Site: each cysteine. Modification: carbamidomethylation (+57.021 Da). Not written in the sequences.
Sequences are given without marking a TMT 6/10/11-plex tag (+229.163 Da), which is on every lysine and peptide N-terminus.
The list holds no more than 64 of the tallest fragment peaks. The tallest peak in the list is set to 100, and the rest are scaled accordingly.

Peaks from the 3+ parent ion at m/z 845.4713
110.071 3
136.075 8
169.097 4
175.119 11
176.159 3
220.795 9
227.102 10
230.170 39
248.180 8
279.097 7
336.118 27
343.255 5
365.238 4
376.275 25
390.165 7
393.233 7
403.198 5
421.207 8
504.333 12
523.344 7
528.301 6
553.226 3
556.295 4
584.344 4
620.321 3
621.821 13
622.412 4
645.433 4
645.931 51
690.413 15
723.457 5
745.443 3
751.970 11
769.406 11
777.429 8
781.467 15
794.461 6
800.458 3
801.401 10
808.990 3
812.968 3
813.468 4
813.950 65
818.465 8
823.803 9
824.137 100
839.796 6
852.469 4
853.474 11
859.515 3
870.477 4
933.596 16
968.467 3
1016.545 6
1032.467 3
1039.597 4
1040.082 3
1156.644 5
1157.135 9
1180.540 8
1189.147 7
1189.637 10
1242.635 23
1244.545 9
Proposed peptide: YYM[+15.9949]NTNPDKPLTVFK (confident)
Modifications: oxidation on M3
Formula: C109[13C]12H187N22[15N]3O31S
Theoretical neutral mass: 2533.3859 Da
Mass error: +2.4 ppm
Backbone bonds with an ion: 11 of 14
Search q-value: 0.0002
Residues the ladder does not order: M3-N4, P7-D8, P10-L11
Explained peaks: 136.075 [immonium Y] | 230.170 [tag ion] | 365.238 [a1] | 376.275 [y1] | 393.233 [b1] | 523.344 [y2] | 528.301 [a2] | 556.295 [b2] | 622.412 [y3] | 645.931 [y7^2] | 723.457 [y4] | 751.970 [y9^2] | 801.401 [b9^2] | 808.990 [y10^2] | 824.137 [p-CH4SO^3] | 839.796 [p-NH3^3] | 859.515 [y11^2] | 933.596 [y6] | 968.467 [b6-CH4SO] | 1032.467 [b6] | 1180.540 [b8-CH4SO] | 1244.545 [b8]

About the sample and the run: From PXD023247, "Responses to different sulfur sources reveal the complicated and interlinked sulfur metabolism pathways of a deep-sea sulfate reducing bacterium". Species sampled: Oceanidesulfovibrio marinus. Recorded for this sample: run type: fraction series; strain: CS1; material: cells. The digest was prepared with trypsin. MS2 spectra: HCD, acquired on Q Exactive Plus.